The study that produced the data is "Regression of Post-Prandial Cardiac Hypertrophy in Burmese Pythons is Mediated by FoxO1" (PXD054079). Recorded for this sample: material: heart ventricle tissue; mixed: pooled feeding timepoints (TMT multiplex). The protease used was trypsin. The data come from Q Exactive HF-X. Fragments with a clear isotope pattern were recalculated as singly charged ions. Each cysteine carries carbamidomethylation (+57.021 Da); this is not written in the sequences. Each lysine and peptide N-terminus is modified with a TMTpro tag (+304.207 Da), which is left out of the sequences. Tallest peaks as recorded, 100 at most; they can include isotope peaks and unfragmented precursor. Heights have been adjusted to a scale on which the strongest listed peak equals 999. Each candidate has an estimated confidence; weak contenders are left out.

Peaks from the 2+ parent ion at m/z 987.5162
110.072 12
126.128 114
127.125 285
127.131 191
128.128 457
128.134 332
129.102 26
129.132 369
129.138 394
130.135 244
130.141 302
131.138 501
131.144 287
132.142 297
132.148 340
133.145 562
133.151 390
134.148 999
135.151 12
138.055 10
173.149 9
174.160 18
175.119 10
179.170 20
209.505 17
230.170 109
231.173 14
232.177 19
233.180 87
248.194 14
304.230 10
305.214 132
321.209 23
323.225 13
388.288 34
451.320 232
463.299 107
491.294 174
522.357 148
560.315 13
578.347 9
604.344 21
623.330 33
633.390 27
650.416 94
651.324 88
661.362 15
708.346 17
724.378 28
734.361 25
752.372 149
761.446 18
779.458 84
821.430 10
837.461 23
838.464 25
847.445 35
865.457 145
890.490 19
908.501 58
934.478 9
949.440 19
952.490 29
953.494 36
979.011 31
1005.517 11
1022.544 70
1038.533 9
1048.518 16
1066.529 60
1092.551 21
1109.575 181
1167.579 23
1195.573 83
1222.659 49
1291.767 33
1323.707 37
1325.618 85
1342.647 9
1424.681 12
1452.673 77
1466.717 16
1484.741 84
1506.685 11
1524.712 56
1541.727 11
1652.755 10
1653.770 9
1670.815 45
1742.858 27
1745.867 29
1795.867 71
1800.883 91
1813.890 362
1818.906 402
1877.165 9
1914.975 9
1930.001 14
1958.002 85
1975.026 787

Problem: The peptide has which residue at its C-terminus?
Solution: Lysine (K).

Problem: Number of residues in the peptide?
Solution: Residues: 11.

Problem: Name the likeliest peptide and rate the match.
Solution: WCTISNEEQAK
Reliability: 0.99

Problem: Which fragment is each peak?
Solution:
reporter ion	126.128
reporter ion	127.125
reporter ion	127.131
reporter ion	128.128
reporter ion	128.134
reporter ion	129.132
reporter ion	129.138
reporter ion	130.135
reporter ion	130.141
reporter ion	131.138
reporter ion	131.144
reporter ion	132.142
reporter ion	132.148
reporter ion	133.145
reporter ion	133.151
reporter ion	134.148
reporter ion	135.151
tag ion	305.214
y1	451.320
a1	463.299
b1	491.294
y2	522.357
a2	623.330
y3-17	633.390
y3	650.416
b2	651.324
a3	724.378
b3-18	734.361
b3	752.372
y4-18	761.446
y4	779.458
a4	837.461
b4-18	847.445
b4	865.457
y5-18	890.490
y5	908.501
b5-18	934.478
b5	952.490
precursor-17^2+	979.011
y6-17	1005.517
y6	1022.544
a6	1038.533
b6-18	1048.518
b6	1066.529
y7-17	1092.551
y7	1109.575
a7	1167.579
b7	1195.573
y8	1222.659
y9	1323.707
a9	1424.681
b9	1452.673
y10-17	1466.717
b10-17	1506.685

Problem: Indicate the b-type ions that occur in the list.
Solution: b1, b2, b3, b4, b5, b6, b7 and b9.

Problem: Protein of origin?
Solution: Ovotransferrin-like isoform X1 (LOC103064616, A0A9F2WCU5), residues 25 to 35; number of other genes with the same peptide: 1.

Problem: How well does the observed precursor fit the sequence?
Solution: The deviation from the calculated m/z of 987.5160 is +0.2 ppm.